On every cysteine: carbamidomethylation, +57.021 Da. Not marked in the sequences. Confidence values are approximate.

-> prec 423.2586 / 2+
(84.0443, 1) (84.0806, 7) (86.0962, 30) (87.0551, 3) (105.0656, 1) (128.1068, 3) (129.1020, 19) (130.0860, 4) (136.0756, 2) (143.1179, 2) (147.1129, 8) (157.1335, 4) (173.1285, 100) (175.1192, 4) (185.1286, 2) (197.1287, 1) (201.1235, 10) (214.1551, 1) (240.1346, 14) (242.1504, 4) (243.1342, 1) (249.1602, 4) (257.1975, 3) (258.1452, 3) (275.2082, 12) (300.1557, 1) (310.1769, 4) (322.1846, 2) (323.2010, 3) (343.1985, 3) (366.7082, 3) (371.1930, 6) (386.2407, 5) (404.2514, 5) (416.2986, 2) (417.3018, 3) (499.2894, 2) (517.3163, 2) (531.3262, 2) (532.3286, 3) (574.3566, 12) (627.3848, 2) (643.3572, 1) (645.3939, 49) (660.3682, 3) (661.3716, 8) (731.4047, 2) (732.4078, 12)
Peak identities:
84.04	imm E-18
84.08	imm K-17
86.10	imm L/I
129.10	y1-18
130.09	y1-17
147.11	y1
173.13	a2
201.12	b2
240.13	int. EK-18
242.15	int. IAG
243.13	int. IE
257.20	y2-18
258.15	int. EK
275.21	y2
300.16	int. GIE
323.20	y6(2+)
371.19	int. AGIE
386.24	y3-18
404.25	y3
574.36	y5
627.38	y6-18
645.39	y6
Peptide call: SIAGIEKK
Confidence: 99%
Modifications: none
Theoretical neutral mass: 844.5018 Da
Share of listed intensity explained: 79%
Backbone bonds with an ion: 5 of 7
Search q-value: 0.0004
Precursor neutral mass: 844.503 Da
Order not shown by the fragments: S1-I2, G4-I5
Probable second peptide in the scan: IAEDLKR, charge 2, m/z 422.75; its peaks: y1 175.12, b2 185.13, y3 416.30, y4 531.33, y5 660.37, y6 731.40

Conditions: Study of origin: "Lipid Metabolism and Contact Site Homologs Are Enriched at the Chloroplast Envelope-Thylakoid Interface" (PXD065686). Species: Lathyrus oleraceus. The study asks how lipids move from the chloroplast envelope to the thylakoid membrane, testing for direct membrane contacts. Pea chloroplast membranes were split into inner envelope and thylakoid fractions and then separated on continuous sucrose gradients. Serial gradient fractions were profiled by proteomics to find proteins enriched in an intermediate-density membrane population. Sample conditions: material: chloroplast membrane fraction; extract: sucrose gradient membrane fraction, in-gel tryptic digest. The protein sample was treated with trypsin for digestion. Run on Orbitrap Eclipse.